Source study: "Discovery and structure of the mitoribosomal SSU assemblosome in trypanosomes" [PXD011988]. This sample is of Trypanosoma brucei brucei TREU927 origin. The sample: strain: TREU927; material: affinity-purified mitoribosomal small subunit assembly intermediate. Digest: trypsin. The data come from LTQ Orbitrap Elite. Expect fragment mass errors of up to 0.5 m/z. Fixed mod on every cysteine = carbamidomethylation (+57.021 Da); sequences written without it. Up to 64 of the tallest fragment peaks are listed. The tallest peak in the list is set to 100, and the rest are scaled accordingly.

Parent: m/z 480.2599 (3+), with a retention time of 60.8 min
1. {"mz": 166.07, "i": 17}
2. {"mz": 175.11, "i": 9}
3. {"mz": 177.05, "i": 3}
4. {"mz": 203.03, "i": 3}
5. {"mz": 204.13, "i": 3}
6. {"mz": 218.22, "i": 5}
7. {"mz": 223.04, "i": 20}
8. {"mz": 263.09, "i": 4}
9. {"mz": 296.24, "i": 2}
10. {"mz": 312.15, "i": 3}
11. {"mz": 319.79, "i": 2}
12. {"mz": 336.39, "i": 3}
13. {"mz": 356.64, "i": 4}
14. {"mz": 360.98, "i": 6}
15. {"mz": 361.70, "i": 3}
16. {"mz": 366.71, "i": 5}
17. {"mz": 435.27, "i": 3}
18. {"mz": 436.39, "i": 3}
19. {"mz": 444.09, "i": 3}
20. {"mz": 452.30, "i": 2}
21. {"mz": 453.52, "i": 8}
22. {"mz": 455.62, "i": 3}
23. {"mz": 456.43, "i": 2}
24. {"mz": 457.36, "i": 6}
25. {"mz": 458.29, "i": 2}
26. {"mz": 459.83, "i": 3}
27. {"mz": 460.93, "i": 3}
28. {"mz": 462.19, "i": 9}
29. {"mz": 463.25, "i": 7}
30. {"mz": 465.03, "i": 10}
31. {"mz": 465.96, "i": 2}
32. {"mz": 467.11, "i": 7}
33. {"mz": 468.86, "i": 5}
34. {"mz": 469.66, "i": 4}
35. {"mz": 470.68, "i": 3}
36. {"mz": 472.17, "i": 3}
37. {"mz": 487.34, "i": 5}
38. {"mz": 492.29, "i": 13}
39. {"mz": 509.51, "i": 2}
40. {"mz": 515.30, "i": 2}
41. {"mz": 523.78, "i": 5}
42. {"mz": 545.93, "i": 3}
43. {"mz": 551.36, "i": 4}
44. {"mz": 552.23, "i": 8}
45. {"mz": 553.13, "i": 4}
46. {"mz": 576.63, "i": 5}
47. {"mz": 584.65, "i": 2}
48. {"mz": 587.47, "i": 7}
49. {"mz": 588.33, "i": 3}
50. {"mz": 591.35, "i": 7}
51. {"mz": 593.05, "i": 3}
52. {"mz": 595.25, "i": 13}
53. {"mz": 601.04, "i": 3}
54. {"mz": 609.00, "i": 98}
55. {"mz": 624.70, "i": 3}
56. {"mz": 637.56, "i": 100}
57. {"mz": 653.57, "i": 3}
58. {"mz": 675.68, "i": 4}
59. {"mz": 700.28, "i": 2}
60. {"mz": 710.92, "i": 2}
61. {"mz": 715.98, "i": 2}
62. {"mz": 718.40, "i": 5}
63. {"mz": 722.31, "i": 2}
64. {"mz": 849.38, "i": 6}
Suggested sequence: M[Oxidation]VLHHWLLGLGF, probability 98%
Mods: oxidation on M1
Taxon: Trypanosoma brucei
Residues whose order the peaks leave open: M1-G9
Peak identities:
1. {"mz": 166.07, "i": 17} y1
2. {"mz": 175.11, "i": 9} n/a
3. {"mz": 177.05, "i": 3} n/a
4. {"mz": 203.03, "i": 3} n/a
5. {"mz": 204.13, "i": 3} n/a
6. {"mz": 218.22, "i": 5} n/a
7. {"mz": 223.04, "i": 20} y2
8. {"mz": 263.09, "i": 4} n/a
9. {"mz": 296.24, "i": 2} n/a
10. {"mz": 312.15, "i": 3} n/a
11. {"mz": 319.79, "i": 2} n/a
12. {"mz": 336.39, "i": 3} n/a
13. {"mz": 356.64, "i": 4} n/a
14. {"mz": 360.98, "i": 6} n/a
15. {"mz": 361.70, "i": 3} n/a
16. {"mz": 366.71, "i": 5} n/a
17. {"mz": 435.27, "i": 3} n/a
18. {"mz": 436.39, "i": 3} n/a
19. {"mz": 444.09, "i": 3} n/a
20. {"mz": 452.30, "i": 2} n/a
21. {"mz": 453.52, "i": 8} n/a
22. {"mz": 455.62, "i": 3} n/a
23. {"mz": 456.43, "i": 2} n/a
24. {"mz": 457.36, "i": 6} n/a
25. {"mz": 458.29, "i": 2} n/a
26. {"mz": 459.83, "i": 3} n/a
27. {"mz": 460.93, "i": 3} n/a
28. {"mz": 462.19, "i": 9} n/a
29. {"mz": 463.25, "i": 7} n/a
30. {"mz": 465.03, "i": 10} n/a
31. {"mz": 465.96, "i": 2} n/a
32. {"mz": 467.11, "i": 7} n/a
33. {"mz": 468.86, "i": 5} n/a
34. {"mz": 469.66, "i": 4} n/a
35. {"mz": 470.68, "i": 3} n/a
36. {"mz": 472.17, "i": 3} n/a
37. {"mz": 487.34, "i": 5} n/a
38. {"mz": 492.29, "i": 13} n/a
39. {"mz": 509.51, "i": 2} n/a
40. {"mz": 515.30, "i": 2} n/a
41. {"mz": 523.78, "i": 5} n/a
42. {"mz": 545.93, "i": 3} n/a
43. {"mz": 551.36, "i": 4} n/a
44. {"mz": 552.23, "i": 8} b9^2+
45. {"mz": 553.13, "i": 4} n/a
46. {"mz": 576.63, "i": 5} n/a
47. {"mz": 584.65, "i": 2} n/a
48. {"mz": 587.47, "i": 7} n/a
49. {"mz": 588.33, "i": 3} n/a
50. {"mz": 591.35, "i": 7} n/a
51. {"mz": 593.05, "i": 3} n/a
52. {"mz": 595.25, "i": 13} n/a
53. {"mz": 601.04, "i": 3} n/a
54. {"mz": 609.00, "i": 98} b10^2+
55. {"mz": 624.70, "i": 3} n/a
56. {"mz": 637.56, "i": 100} b11^2+
57. {"mz": 653.57, "i": 3} n/a
58. {"mz": 675.68, "i": 4} n/a
59. {"mz": 700.28, "i": 2} n/a
60. {"mz": 710.92, "i": 2} n/a
61. {"mz": 715.98, "i": 2} n/a
62. {"mz": 718.40, "i": 5} n/a
63. {"mz": 722.31, "i": 2} n/a
64. {"mz": 849.38, "i": 6} n/a